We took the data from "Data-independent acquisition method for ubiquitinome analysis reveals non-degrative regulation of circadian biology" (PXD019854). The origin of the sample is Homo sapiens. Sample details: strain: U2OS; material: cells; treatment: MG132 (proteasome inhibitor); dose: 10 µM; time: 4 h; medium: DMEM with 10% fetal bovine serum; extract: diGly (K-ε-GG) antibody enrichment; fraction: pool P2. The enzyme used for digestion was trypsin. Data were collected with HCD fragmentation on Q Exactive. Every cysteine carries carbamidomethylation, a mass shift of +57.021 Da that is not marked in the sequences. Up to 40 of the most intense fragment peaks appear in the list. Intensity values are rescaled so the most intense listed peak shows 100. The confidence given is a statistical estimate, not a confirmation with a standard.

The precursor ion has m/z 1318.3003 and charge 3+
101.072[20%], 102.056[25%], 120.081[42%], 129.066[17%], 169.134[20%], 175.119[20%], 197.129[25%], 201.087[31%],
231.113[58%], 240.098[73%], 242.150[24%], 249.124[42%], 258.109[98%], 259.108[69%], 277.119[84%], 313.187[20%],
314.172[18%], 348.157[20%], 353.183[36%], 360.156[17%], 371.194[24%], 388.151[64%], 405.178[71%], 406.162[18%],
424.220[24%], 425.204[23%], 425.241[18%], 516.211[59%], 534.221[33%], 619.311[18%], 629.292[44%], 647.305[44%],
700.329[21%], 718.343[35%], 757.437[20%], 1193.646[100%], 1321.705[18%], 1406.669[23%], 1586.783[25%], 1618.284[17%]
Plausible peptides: {"EFEQLAPVLDGFSLM(ox)TYDYSTAHQPGPNAPLSWVR": "probable"}
Modified residues: oxidation on M15; Precursor error: +0.3 ppm; Share of listed intensity explained: 82%; Backbone bonds with an ion: 9 of 34; From protein: Chitinase domain-containing protein 1 (CHID1, Q9BWS9); Protein positions: 245-279; Residues the ladder does not order: E1-F2, P7-H23, P25-A29, P30-V34
What each peak is:
101.072[20%] "imm(Q)", 102.056[25%] "a1", 120.081[42%] "imm(F)", 129.066[17%] "n/a", 169.134[20%] "internal PV-CO", 175.119[20%] "y1", 197.129[25%] "internal PV", 201.087[31%] "n/a",
231.113[58%] "n/a", 240.098[73%] "internal EQ-H2O", 242.150[24%] "internal QL", 249.124[42%] "a2", 258.109[98%] "internal EQ", 259.108[69%] "b2-H2O", 277.119[84%] "b2", 313.187[20%] "internal QLA",
314.172[18%] "n/a", 348.157[20%] "n/a", 353.183[36%] "internal EQL-H2O", 360.156[17%] "n/a", 371.194[24%] "internal EQL", 388.151[64%] "b3-H2O", 405.178[71%] "internal FEQ", 406.162[18%] "b3",
424.220[24%] "n/a", 425.204[23%] "n/a", 425.241[18%] "internal PVLD", 516.211[59%] "b4-H2O", 534.221[33%] "b4", 619.311[18%] "a5", 629.292[44%] "b5-H2O", 647.305[44%] "b5",
700.329[21%] "b6-H2O", 718.343[35%] "b6", 757.437[20%] "y6", 1193.646[100%] "y11", 1321.705[18%] "y12", 1406.669[23%] "n/a", 1586.783[25%] "n/a", 1618.284[17%] "y29 2+"